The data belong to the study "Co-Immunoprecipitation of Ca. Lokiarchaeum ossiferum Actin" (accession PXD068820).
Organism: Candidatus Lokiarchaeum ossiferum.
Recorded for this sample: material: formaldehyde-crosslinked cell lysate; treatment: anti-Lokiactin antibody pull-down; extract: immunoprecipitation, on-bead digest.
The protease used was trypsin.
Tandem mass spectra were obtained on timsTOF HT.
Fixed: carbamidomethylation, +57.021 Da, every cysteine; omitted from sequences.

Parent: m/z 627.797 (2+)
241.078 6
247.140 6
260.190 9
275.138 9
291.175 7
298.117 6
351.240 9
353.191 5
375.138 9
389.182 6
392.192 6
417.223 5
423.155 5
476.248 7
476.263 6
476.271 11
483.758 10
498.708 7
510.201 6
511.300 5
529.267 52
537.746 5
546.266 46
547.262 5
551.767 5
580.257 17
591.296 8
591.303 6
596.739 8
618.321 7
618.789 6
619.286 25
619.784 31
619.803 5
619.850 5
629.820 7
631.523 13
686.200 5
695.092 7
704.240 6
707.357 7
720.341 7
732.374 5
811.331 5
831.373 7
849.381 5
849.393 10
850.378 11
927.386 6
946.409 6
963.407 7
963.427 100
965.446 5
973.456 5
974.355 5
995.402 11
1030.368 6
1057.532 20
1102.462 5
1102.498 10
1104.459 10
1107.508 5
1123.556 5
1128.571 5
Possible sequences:
1. YKNEEDSELK [99%]
Mods: none
Backbone bonds with an ion: 7 of 9
From protein: 4Fe-4S ferredoxin-type domain-containing protein (NEF87_002005, A0ABY6HQB7)
Organism: Candidatus Lokiarchaeum
Neutral mass: 1253.579 Da
Order not fixed by the main ion series: S7-E8, L9-K10
Ion assignments:
b2-NH3: 275.14
b3-NH3: 389.18
y4: 476.27
y9-NH3 2+: 537.75
y9 2+: 546.27
y5: 591.30
prec-H2O 2+: 618.79
prec-NH3 2+: 619.29
prec-NH3 2+ isotope: 619.78
y6: 720.34
y7-H2O: 831.37
y7: 849.38
y8-NH3: 946.41
y8: 963.43
b8: 995.40